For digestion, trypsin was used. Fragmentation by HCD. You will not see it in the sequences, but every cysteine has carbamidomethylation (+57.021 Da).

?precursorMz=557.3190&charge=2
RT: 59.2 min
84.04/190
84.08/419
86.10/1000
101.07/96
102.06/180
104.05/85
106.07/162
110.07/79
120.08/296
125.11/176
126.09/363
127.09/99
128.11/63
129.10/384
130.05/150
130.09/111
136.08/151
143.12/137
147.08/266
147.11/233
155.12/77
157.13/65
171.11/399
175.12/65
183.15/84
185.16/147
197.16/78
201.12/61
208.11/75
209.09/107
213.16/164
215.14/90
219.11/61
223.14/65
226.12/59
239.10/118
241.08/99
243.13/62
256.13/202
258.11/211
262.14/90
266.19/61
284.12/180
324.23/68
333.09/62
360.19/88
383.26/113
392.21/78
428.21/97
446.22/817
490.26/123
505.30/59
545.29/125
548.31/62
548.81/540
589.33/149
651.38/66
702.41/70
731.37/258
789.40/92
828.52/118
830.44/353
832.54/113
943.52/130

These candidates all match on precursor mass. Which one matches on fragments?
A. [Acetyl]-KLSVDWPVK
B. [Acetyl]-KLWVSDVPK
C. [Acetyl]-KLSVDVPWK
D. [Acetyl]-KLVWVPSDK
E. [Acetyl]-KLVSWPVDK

The answer is D, [Acetyl]-KLVWVPSDK. In terms of matched b and y ions, the counts are 4 for A, 5 for B, 4 for C, 9 for D and 7 for E.

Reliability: very strong, 99%
Explained peaks: y1 at 147.11 | y2 at 262.14 | y4 at 446.22 | y5 at 545.29 | y6 at 731.37 | y7 at 830.44 | y8 at 943.52 | b1 at 171.11 | b3 at 383.26 | y1-H2O at 129.10 | y1-NH3 at 130.09 | y4-H2O at 428.21 | b2-H2O at 266.19 | b5-NH3 at 651.38 | a1 at 143.12 | precursor-H2O(2+) at 548.31 | precursor-NH3(2+) at 548.81 | internal LV-CO at 185.16 | internal LV at 213.16 | immonium K-NH3 at 84.08 | immonium L/I at 86.10